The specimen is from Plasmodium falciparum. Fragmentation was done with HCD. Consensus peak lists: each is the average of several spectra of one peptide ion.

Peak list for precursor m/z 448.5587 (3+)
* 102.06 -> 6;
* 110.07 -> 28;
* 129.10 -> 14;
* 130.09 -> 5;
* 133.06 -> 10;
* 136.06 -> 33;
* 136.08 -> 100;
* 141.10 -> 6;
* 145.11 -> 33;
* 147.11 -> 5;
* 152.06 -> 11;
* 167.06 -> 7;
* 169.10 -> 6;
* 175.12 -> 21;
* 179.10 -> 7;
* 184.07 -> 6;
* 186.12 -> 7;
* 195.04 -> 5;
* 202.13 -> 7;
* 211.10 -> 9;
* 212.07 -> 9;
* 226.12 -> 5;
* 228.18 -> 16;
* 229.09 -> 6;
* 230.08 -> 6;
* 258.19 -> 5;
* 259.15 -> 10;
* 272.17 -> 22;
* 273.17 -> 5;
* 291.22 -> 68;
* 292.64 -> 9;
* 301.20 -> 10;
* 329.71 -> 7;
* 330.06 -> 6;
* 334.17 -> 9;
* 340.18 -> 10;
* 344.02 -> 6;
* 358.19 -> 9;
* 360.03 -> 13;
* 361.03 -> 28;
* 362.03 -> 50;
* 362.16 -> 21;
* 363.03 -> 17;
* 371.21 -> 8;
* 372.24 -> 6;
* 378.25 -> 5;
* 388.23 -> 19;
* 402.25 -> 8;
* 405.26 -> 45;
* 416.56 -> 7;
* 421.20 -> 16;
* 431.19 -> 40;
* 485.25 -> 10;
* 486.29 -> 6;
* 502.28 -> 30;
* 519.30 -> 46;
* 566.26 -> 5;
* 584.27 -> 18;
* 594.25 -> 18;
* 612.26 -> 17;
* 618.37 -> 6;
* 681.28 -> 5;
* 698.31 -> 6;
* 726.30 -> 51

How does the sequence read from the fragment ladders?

From precursor m/z 448.5587 and charge 3+, the neutral mass comes to 1342.654 Da.

The y-ion series, read from the C-terminus, with a start of 19.018 (water plus a proton):
y1 291.22: +272.20 = K(+144.10)
y2 405.26: +114.04 = N
y3 519.30: +114.04 = N
y4 618.37: +99.07 = V
Subtract the last y ion from the whole peptide (MH+): 725.29 = an open gap

Starting from a proton (1.007), the b series reads from the N-terminus:
b1 202.13: +201.12 = G with the terminal +144.10
b(n) 362.16: +160.03 = perhaps C + G (order unknown)
b(n) 612.26: +250.10 = perhaps S + Y (order unknown)
b(n) 726.30: +114.04 = N

Combined: [iTRAQ4plex]-G{160.03}{250.10}NVNNK[iTRAQ4plex]. These steps give only the mass of each gap.

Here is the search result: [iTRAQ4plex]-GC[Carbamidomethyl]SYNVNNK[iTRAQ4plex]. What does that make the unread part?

The gap of 160.03 is C[Carbamidomethyl], calculated 160.031.
The gap of 250.10 is SY, calculated 250.095.
The peptide's calculated mass is 1342.654 Da.

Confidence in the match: secure
Peak identities:
291.22: y1 +K[iTRAQ4plex]
405.26: y2 +N
519.30: y3 +N
618.37: y4 +V
202.13: b1 +[iTRAQ4plex]-G
362.16: b2 +C[Carbamidomethyl]
612.26: b4 +SY
726.30: b5 +N
388.23: y2-NH3
502.28: y3-NH3
431.19: b3-H2O
594.25: b4-H2O
334.17: a2
421.20: a3
584.27: a4
698.31: a5
229.09: internal NN
136.08: Imm-Y
145.11: intact tag